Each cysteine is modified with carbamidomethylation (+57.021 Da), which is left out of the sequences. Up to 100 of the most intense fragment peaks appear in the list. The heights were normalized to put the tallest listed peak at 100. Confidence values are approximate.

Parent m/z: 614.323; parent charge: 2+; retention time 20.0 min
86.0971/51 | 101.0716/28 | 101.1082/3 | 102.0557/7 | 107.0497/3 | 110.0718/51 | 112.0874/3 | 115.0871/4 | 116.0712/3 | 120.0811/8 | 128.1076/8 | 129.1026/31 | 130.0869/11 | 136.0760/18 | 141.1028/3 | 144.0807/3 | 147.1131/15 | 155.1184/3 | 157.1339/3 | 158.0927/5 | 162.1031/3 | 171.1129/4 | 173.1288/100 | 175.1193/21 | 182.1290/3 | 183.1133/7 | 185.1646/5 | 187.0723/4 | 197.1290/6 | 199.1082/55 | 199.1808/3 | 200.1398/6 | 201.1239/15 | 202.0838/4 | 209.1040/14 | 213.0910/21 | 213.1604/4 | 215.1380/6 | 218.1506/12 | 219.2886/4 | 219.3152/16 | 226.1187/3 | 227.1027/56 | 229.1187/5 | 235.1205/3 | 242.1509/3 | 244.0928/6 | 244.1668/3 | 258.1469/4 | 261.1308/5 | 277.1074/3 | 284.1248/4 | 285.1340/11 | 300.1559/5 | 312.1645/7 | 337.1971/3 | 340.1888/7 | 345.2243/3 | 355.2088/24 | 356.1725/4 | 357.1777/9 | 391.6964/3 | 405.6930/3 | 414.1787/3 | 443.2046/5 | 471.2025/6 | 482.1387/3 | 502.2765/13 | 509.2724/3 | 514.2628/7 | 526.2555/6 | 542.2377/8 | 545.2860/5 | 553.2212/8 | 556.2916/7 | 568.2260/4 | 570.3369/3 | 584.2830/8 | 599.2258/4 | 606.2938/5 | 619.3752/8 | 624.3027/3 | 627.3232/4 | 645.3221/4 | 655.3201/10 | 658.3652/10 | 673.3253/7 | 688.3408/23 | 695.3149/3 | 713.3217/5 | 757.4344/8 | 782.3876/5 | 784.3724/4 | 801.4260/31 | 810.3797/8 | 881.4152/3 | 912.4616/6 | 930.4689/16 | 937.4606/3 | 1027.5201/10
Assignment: TVPELGEFHAK
Posterior probability: 0.99
Modified residues: none | Chemical formula: C56H86N14O17 | Calculated mass: 1226.6295 Da | Bonds covered: 8 of 10 | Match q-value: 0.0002 | Source protein: Trehalose-phosphatase (TPS2, P31688) | Taxon: Saccharomyces cerevisiae | Measured neutral mass: 1226.631 Da | Order not shown by the fragments: T1-V2, G6-E7
Identified fragments: 147.1131 [y1]; 218.1506 [y2]; 355.2088 [y3]; 502.2765 [y4]; 688.3408 [y6]; 801.4260 [y7]; 930.4689 [y8]; 1027.5201 [y9]; 514.2628 [y9^2]; 201.1239 [b2]; 129.1026 [y1-18]; 130.0869 [y1-17]; 200.1398 [y2-18]; 337.1971 [y3-18]; 912.4616 [y8-18]; 183.1133 [b2-18]; 173.1288 [a2]; 300.1559 [ELG internal]; 340.1888 [PEL internal]; 356.1725 [FHA internal]; 414.1787 [EFH internal]; 471.2025 [GEFH internal]; 86.0971 [imm. L/I]; 101.1082 [imm. K]; 102.0557 [imm. E]; 110.0718 [imm. H]; 120.0811 [imm. F]

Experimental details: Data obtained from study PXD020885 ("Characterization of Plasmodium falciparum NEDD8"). Organism of origin: Saccharomyces cerevisiae. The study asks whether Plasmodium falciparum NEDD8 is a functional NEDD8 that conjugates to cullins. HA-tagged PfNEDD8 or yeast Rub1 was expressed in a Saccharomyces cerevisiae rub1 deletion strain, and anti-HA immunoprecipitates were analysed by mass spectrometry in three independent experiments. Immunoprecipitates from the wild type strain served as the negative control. The sample: strain: BY4741; material: anti-HA immunoprecipitate of cell lysate; genotype: rub1 deletion expressing HA-tagged P. falciparum NEDD8; treatment: anti-HA immunoprecipitation; medium: YPD; extract: in-gel tryptic digest. The digesting enzyme was trypsin. Fragmentation was carried out by HCD, with Q Exactive HF as the instrument.